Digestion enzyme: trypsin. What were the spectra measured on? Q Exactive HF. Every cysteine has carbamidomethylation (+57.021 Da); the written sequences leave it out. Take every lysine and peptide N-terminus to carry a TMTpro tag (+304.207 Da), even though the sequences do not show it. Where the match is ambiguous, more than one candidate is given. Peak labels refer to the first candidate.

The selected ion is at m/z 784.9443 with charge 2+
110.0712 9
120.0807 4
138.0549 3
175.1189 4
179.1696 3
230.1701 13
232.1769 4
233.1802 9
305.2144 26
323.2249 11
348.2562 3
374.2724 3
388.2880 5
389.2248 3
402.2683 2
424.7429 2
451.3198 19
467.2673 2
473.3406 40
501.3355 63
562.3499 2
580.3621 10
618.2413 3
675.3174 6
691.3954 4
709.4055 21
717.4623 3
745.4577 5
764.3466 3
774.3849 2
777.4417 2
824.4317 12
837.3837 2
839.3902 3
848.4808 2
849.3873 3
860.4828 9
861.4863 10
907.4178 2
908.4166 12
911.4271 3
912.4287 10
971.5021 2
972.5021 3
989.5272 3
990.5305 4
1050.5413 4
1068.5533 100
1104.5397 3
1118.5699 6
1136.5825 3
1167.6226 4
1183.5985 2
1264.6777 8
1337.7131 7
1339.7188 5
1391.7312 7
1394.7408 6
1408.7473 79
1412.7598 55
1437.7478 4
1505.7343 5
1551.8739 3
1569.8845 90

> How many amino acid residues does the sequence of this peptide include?
Length: 8 residues.

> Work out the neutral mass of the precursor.
Subtract 1.00728 from the m/z and multiply the result by 2: 1567.874 Da.

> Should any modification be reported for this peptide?
The answer is no.

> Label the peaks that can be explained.
- 451.3198: y1 +K
- 580.3621: y2 +E
- 709.4055: y3 +E
- 824.4317: y4 +D
- 971.5021: y5 +F
- 1068.5533: y6 +P
- 1167.6226: y7 +V
- 402.2683: b1 +P
- 501.3355: b2 +V
- 745.4577: b4 +PF
- 860.4828: b5 +D
- 989.5272: b6 +E
- 1118.5699: b7 +E
- 562.3499: y2-H2O
- 691.3954: y3-H2O
- 1050.5413: y6-H2O
- 374.2724: a1
- 473.3406: a2
- 717.4623: a4
- 618.2413: int(PFDEE)
- 120.0807: imm. F
- 305.2144: cleaved tag
- 861.4863: b5 13C
- 972.5021: y5 13C

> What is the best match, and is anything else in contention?
PVPFDEEK
Match confidence: almost certain, 99%

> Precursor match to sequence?
The computed m/z is 784.9444; the error is therefore -0.2 ppm.

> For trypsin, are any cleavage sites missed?
Zero missed sites.

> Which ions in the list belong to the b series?
b1, b2, b4, b5, b6 and b7.